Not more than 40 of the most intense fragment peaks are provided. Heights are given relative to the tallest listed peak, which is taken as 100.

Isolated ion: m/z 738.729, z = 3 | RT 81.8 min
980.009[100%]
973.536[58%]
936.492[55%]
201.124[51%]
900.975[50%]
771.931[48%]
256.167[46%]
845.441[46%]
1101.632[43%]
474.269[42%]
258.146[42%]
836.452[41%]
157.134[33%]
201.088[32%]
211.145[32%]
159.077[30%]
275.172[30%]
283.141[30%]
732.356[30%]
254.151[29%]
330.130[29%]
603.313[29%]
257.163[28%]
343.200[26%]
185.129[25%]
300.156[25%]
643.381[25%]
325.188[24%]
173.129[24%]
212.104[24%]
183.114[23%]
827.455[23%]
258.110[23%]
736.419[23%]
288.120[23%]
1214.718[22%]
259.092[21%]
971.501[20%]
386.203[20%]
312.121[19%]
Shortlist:
1. AALSAEEAADALKKLEEAQQK, probability 0.99
Neutral mass: 2213.165 Da
Fragment ions:
275.172 y2
474.269 y4
603.313 y5
732.356 y6
845.441 y7
973.536 y8
1101.632 y9
1214.718 y10
643.381 y11^2
736.419 y13^2
771.931 y14^2
836.452 y15^2
900.975 y16^2
936.492 y17^2
980.009 y18^2
256.167 b3
343.200 b4
257.163 y2-18
258.146 y2-17
386.203 y3-17
827.455 y15-18^2
971.501 y18-17^2
325.188 b4-18
157.134 int(AL-28)
159.077 int(SA)
173.129 int(LS-28)
183.114 int(LS-18)
185.129 int(AL)
201.088 int(AE)
201.124 int(LS)
258.110 int(AAD)
259.092 int(EE)
288.120 int(SAE)
300.156 int(DAL)
312.121 int(AEE-18)
330.130 int(AEE)

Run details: Organisms in this study: Candidatus Kuenenia stuttgartensis and Candidatus Brocadia sapporoensis. Experimental condition: material: enrichment culture biomass. Digested with trypsin. Acquisition: HCD on Q Exactive.